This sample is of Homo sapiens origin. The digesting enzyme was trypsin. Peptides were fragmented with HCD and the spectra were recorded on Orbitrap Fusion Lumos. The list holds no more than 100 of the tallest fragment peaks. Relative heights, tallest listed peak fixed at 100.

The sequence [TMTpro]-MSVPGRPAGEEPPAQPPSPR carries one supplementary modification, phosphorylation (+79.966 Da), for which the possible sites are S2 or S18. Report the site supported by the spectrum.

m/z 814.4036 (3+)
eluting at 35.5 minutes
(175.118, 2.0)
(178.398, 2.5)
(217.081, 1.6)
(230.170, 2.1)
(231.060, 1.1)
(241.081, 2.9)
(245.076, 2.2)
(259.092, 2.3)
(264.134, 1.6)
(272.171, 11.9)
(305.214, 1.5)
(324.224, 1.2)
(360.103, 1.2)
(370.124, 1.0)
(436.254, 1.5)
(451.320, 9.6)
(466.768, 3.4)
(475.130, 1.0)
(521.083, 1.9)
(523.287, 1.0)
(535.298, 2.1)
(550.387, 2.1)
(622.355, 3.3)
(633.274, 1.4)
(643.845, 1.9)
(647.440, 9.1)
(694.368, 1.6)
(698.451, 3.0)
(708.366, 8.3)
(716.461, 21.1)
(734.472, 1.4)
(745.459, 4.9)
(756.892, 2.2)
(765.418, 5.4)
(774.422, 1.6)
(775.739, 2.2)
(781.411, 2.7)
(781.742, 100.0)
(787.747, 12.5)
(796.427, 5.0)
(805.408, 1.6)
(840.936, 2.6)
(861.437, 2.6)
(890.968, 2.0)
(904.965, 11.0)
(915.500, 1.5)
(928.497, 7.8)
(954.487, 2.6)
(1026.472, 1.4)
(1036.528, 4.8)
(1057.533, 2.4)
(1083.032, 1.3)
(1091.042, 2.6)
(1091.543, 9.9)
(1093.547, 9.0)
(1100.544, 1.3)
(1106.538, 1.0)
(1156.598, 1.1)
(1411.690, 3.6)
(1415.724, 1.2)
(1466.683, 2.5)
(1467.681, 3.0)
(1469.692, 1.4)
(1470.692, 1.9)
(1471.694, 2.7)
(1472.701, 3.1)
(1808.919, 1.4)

Fits S18, not S2: b6++ at 466.768, b11++ at 708.366 and b15++ at 904.965. The modification lies on S18, hence [TMTpro]-MSVPGRPAGEEPPAQPPS[Phospho]PR.

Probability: 99%
Explained peaks:
175.12	y1
241.08	EE-H2O internal
259.09	EE internal
272.17	y2
305.21	tag ion
436.25	b1
466.77	b6++
523.29	b2
535.30	y5-H3PO4
622.36	b3
633.27	y5
643.85	b10++
708.37	b11++
756.89	b12++
781.74	prec-H3PO4+++
840.94	b14++
861.44	y17-H3PO4++
904.97	b15++
915.50	b6-NH3
928.50	y9-H3PO4
954.49	y19-H3PO4++
1026.47	y9
1036.53	b18-H3PO4++
1057.53	y10-H3PO4
1411.69	y14-H3PO4
1415.72	b11
1808.92	b15